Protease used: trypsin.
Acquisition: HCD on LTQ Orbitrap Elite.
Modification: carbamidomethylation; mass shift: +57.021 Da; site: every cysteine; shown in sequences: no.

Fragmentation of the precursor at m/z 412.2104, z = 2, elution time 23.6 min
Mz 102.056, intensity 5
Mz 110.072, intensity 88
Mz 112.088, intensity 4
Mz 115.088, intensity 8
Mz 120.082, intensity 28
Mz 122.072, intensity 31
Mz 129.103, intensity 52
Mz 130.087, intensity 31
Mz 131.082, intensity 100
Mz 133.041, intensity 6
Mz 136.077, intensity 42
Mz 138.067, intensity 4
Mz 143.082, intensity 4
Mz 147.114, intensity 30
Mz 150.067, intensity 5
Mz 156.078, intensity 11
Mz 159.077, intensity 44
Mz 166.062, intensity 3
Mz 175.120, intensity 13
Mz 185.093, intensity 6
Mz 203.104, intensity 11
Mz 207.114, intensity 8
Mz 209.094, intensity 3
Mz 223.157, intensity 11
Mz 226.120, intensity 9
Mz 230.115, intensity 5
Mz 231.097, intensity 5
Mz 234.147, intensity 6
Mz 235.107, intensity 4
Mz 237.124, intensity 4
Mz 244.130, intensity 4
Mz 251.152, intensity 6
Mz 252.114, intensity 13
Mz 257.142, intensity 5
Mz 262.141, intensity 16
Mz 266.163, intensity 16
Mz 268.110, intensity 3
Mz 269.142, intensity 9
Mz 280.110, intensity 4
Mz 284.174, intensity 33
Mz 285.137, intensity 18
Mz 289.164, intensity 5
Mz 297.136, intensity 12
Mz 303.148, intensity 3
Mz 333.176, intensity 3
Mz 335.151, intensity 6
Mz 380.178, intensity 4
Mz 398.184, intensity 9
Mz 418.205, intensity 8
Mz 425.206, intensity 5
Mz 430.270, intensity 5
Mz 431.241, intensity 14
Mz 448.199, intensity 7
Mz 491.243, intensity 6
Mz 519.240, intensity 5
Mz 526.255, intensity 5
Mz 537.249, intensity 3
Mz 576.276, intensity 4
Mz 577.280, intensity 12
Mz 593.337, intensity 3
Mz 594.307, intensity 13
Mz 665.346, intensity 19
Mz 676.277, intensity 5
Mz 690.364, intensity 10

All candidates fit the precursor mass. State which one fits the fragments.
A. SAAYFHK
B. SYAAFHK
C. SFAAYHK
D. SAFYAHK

SAAYFHK (A). Compare the matched b and y ions: 8 for A, 3 for B, 3 for C and 5 for D.

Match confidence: near certain
Explained peaks: a2 at 131.082, Imm-H at 110.072, y1-H2O at 129.103, b2 at 159.077, Imm-Y at 136.077, y2 at 284.174, y1-NH3 at 130.087, y1 at 147.114, Imm-F at 120.082, y5 at 665.346, int(FH) at 285.137, y2-H2O at 266.163, y3 at 431.241, y4 at 594.307, y4-NH3 at 577.280, int(AY-CO) at 207.114, int(AA-CO) at 115.088, int(YFH) at 448.199, b3 at 230.115, int(AYFH) at 519.240, int(FH-CO) at 257.142, int(AY) at 235.107, int(AA) at 143.082, y5^2+ at 333.176